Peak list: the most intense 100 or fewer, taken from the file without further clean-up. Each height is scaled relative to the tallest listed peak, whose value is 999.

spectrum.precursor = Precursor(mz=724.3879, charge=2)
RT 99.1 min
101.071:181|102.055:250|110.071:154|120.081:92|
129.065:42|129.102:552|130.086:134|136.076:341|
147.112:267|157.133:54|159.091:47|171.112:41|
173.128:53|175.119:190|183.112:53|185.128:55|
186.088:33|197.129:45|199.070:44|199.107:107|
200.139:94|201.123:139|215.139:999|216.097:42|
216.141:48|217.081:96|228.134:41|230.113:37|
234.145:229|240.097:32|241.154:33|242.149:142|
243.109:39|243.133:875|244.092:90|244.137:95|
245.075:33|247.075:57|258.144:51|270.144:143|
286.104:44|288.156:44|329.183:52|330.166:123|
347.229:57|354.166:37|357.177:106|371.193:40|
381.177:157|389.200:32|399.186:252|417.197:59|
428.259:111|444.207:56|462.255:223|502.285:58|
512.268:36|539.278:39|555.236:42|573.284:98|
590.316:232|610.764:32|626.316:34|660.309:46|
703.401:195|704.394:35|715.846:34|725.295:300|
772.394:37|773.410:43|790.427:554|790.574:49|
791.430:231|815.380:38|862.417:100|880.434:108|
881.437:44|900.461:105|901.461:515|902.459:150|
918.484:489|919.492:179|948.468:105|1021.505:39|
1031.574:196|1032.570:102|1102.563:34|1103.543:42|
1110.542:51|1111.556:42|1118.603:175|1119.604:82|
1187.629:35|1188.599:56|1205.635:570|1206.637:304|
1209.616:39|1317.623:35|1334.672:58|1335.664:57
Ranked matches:
1) IESSIQSLQDLSK [confident]
PTMs: none
Molecular formula: C61H106N16O24
Mass error: +3.2 ppm
Neutral mass: 1446.761 Da
Stretches of unproven order: none
Marked peaks:
101.071 → immonium Q
102.055 → immonium E
129.102 → y1-H2O
130.086 → y1-NH3
147.112 → y1
173.128 → internal-SI-CO
183.112 → internal-SI-H2O
199.070 → internal-ES-H2O
201.123 → internal-SI
215.139 → a2
216.097 → internal-QS
216.141 → a2 13C
217.081 → internal-ES
234.145 → y2
242.149 → internal-IQ
243.133 → b2
244.092 → internal-QD
244.137 → b2 13C
270.144 → internal-SSI-H2O
288.156 → internal-SSI
329.183 → internal-SIQ
330.166 → b3
347.229 → y3
357.177 → internal-LQD
389.200 → a4
399.186 → b4-H2O
417.197 → b4
444.207 → internal-SLQD
462.255 → y4
512.268 → b5-H2O
573.284 → y5-NH3
590.316 → y5
703.401 → y6
773.410 → y7-NH3
790.427 → y7
791.430 → y7 13C
901.461 → y8-NH3
902.459 → y8-NH3 13C
918.484 → y8
919.492 → y8 13C
1031.574 → y9
1032.570 → y9 13C
1118.603 → y10
1119.604 → y10 13C
1187.629 → y11-H2O
1188.599 → y11-NH3
1205.635 → y11
1206.637 → y11 13C
1334.672 → y12
1335.664 → y12 13C

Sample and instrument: Sample origin: Mus musculus. Conditions of this sample: material: whole brain lysate immunoprecipitate; treatment: anti-Gαo IP, GDP; dose: 100 µM nucleotide; extract: gel plug in-gel tryptic digest. Digestion: trypsin. Measured on Q Exactive Plus.